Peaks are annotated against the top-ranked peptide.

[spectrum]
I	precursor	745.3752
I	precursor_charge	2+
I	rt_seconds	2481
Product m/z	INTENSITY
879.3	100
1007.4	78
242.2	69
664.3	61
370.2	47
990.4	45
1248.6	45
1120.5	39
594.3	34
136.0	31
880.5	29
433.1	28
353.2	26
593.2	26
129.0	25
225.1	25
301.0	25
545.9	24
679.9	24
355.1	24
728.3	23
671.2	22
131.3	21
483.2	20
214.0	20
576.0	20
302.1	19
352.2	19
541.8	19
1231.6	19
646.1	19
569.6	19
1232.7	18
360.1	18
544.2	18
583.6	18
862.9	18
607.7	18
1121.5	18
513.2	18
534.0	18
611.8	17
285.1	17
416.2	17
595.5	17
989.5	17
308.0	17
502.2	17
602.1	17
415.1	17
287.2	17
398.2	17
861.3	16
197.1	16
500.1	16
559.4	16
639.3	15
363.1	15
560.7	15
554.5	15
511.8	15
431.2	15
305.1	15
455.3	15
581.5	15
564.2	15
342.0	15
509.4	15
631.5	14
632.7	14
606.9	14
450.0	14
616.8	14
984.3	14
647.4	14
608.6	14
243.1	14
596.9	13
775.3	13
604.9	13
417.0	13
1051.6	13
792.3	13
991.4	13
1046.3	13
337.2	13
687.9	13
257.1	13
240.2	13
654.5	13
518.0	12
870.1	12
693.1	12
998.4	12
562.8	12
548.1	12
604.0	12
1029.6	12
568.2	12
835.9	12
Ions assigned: 305.1 [y3 +ASK], 433.1 [y4 +Q], 593.2 [y5 +C(+57.02)], 664.3 [y6 +A], 792.3 [y7 +Q], 879.3 [y8 +S], 1007.4 [y9 +Q], 1120.5 [y10 +L], 1248.6 [y11 +Q], 242.2 [b2 +IQ], 370.2 [b3 +Q], 483.2 [b4 +L], 129.0 [y1-18], 287.2 [y3-18], 416.2 [y4-17], 775.3 [y7-17], 990.4 [y9-17], 225.1 [b2-17], 352.2 [b3-18], 353.2 [b3-17], 594.3 [b5-17], 214.0 [a2], 455.3 [a4], 991.4 [y9-17 iso1], 1121.5 [y10 iso1]
Proposed sequence: IQQLQSQAC(+57.02)QASK
Conf.: confident
Next best: -
Calculated monoisotopic mass: 1488.7355 Da
Matched intensity: 40%
Bond coverage: 9 of 12
From protein: Uncharacterized protein (A0A3Q7HAJ7)
Measured neutral mass: 1488.736 Da
Residues the ladder does not order: I1-Q2, A11-K13

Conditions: Species: Solanum lycopersicum. Recorded for this sample: strain: Micro-Tom; material: fruit plastoglobules. Digestion enzyme: trypsin. Instrument: Orbitrap Exploris 480. The fragment scans are low resolution (about ±0.5 m/z).